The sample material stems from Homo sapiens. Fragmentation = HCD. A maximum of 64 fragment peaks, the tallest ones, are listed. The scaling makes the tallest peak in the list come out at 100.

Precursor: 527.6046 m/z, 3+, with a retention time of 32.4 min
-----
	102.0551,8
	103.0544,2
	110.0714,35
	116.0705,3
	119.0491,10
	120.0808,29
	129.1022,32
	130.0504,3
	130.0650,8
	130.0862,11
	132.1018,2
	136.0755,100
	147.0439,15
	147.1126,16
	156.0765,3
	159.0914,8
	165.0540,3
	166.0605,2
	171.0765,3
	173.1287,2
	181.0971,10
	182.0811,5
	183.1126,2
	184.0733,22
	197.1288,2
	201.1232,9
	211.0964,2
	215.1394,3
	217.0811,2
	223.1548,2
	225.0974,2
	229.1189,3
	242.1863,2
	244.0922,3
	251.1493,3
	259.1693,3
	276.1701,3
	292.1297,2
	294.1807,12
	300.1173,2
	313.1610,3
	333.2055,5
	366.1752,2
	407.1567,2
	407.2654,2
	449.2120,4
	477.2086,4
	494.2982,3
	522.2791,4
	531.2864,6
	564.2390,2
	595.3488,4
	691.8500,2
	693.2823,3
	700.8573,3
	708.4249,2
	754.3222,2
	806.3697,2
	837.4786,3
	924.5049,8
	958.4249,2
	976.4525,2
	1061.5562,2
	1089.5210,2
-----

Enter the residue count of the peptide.
13 residues long.

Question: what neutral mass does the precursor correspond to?
1579.792 Da, calculated as (m/z − 1.00728) × 3.

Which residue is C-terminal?
K (lysine).

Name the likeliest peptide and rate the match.
YQDLHSEITSLFK 99%

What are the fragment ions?
imm. E at 102.0551 | imm. H at 110.0714 | imm. F at 120.0808 | y1-H2O at 129.1022 | y1-NH3 at 130.0862 | imm. Y at 136.0755 | y1 at 147.1126 | int SL-CO at 173.1287 | int SL-H2O at 183.1126 | int IT-H2O at 197.1288 | int SL at 201.1232 | int IT at 215.1394 | int SE at 217.0811 | int LH-CO at 223.1548 | int HS at 225.0974 | int DL at 229.1189 | int QD at 244.0922 | int LH at 251.1493 | y2-H2O at 276.1701 | b2 at 292.1297 | y2 at 294.1807 | int DLH at 366.1752 | b3 at 407.1567 | y3 at 407.2654 | y4 at 494.2982 | y9-H2O++ at 522.2791 | y9++ at 531.2864 | y5 at 595.3488 | y12-NH3++ at 700.8573 | y6 at 708.4249 | y7 at 837.4786 | y8 at 924.5049 | y9 at 1061.5562

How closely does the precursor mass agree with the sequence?
theoretical_mz=527.6034; error=+2.4 ppm.

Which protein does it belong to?
Mucin-13 (MUC13, Q9H3R2), residues 238 to 250.

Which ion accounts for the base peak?
That peak, m/z 136.0755, is imm. Y: the immonium ion of tyrosine.